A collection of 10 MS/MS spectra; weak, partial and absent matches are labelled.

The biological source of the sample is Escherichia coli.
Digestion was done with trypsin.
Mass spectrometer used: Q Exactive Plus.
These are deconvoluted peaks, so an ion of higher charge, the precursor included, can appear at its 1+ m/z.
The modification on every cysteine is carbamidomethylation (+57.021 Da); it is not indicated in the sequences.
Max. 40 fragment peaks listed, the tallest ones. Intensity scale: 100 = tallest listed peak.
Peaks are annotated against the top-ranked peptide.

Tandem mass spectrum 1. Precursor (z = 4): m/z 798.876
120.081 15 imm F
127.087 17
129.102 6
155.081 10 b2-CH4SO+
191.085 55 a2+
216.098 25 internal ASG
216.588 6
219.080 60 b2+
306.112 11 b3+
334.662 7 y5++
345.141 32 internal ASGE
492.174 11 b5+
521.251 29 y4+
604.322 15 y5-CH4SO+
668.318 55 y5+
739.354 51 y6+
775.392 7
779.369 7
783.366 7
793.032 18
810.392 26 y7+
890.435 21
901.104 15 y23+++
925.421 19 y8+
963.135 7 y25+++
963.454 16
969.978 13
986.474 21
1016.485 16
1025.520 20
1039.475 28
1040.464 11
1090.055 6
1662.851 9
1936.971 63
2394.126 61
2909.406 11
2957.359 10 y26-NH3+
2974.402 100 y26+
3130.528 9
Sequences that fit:
#1 M[Oxidation]ASGEPLNDDDRKPWLQALNDAAFAM[Oxidation]QR (prob. 90%)
Intensity explained: 60% | Residues the ladder does not order: M1-A2, G4-E5, P6-N20, A25-R28

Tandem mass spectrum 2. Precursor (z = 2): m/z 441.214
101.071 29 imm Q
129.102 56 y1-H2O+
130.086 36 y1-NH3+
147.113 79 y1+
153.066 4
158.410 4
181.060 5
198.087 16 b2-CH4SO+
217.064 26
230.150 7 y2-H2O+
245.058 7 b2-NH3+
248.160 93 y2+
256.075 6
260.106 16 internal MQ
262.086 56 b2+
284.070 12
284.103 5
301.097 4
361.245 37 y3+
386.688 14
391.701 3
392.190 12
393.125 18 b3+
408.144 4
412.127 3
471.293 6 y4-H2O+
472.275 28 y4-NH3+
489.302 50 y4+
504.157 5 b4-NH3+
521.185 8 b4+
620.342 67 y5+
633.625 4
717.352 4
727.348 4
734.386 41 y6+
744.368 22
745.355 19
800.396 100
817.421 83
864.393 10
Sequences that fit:
#1 M[Oxidation]NMQITK (prob. 99%)
Intensity explained: 65% | Residues the ladder does not order: none

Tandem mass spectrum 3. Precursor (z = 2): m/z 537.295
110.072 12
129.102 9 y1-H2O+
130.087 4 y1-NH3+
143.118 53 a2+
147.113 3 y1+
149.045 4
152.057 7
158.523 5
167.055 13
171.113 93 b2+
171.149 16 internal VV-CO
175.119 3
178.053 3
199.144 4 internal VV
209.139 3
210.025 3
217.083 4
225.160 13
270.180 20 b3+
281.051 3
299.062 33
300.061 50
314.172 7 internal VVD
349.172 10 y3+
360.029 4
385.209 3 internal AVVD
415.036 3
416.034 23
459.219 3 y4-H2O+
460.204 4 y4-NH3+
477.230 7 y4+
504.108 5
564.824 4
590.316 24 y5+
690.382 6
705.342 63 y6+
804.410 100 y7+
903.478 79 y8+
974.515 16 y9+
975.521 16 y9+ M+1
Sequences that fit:
#1 VAVVDIQSDK (prob. 99%)
Intensity explained: 73% | Residues the ladder does not order: S8-D9

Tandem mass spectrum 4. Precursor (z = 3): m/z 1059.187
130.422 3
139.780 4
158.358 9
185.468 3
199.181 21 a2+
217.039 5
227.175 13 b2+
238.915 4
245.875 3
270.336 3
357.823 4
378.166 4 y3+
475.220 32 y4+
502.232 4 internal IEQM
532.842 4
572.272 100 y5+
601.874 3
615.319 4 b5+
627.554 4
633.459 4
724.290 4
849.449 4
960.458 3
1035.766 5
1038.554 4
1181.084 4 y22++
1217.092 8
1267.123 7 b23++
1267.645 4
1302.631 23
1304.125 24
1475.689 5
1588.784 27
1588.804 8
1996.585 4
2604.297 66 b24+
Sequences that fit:
#1 IIEQMEAQGIVSEQGHNGNREVLAPPPFD (prob. 90%)
Intensity explained: 59% | Residues the ladder does not order: E3-M5, E6-A7, Q8-L23, P27-D29

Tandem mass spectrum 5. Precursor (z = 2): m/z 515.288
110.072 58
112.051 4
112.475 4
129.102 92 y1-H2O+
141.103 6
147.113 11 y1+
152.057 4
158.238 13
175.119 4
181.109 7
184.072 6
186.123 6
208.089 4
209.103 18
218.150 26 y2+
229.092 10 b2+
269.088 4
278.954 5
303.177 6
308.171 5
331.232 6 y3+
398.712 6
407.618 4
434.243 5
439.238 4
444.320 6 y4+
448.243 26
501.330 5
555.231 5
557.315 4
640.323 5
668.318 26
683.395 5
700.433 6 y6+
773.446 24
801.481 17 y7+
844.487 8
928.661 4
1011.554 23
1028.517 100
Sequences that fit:
#1 NNTQQLIAK (prob. 90%)
Intensity explained: 30% | Residues the ladder does not order: none

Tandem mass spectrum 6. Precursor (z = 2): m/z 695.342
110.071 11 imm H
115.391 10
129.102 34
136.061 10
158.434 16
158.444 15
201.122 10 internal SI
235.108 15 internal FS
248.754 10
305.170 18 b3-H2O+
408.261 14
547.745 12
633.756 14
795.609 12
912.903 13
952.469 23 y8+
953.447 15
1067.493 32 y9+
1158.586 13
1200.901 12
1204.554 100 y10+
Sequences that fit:
#1 GKHDFSSIDVER (prob. 90%)
Intensity explained: 51% | Residues the ladder does not order: G1-K2, F5-R12

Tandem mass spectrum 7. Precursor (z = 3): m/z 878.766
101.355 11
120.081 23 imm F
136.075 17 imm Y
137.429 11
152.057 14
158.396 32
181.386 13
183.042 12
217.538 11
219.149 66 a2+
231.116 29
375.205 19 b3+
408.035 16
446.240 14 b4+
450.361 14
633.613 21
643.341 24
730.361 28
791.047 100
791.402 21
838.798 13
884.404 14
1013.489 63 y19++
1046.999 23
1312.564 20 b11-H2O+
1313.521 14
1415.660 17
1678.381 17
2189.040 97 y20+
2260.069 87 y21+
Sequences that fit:
#1 FVQAYQSDEVYEAANKVFNGGAVK (prob. 60%)

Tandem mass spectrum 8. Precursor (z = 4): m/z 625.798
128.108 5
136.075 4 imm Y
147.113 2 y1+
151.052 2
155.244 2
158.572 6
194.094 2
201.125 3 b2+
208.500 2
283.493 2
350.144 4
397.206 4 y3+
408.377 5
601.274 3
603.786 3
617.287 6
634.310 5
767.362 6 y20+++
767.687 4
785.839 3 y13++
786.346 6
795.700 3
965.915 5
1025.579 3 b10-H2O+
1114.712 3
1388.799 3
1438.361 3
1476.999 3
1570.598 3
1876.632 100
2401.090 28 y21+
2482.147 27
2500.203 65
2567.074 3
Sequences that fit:
#1 VTNKKGNTSLYDHNNNTSDYSK (prob. 60%)

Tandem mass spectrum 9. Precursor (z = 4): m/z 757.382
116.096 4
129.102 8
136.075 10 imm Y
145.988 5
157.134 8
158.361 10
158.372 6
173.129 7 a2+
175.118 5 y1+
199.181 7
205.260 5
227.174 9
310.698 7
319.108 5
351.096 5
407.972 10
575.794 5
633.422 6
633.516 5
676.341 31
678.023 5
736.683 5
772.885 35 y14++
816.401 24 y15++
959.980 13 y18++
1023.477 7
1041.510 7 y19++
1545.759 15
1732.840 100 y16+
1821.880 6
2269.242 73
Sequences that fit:
#1 VTNPEKYLYSVTSPDDSLRQATDSALR (prob. 60%)

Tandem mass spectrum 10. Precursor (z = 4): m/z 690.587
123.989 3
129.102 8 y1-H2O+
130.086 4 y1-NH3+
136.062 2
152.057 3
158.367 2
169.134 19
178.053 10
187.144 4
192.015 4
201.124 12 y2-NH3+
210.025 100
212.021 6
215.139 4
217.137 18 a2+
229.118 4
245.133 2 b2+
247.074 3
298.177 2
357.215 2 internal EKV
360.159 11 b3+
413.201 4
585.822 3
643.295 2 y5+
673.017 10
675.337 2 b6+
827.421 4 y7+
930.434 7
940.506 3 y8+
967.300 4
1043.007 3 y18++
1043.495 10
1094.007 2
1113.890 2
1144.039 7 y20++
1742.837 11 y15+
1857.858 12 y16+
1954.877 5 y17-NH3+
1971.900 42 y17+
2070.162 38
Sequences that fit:
#1 LMDLTTLNDDDTDEKVIALCHQAK (prob. 90%)
Intensity explained: 38% | Residues the ladder does not order: L1-M2, D10-V16, A18-L19, C20-K24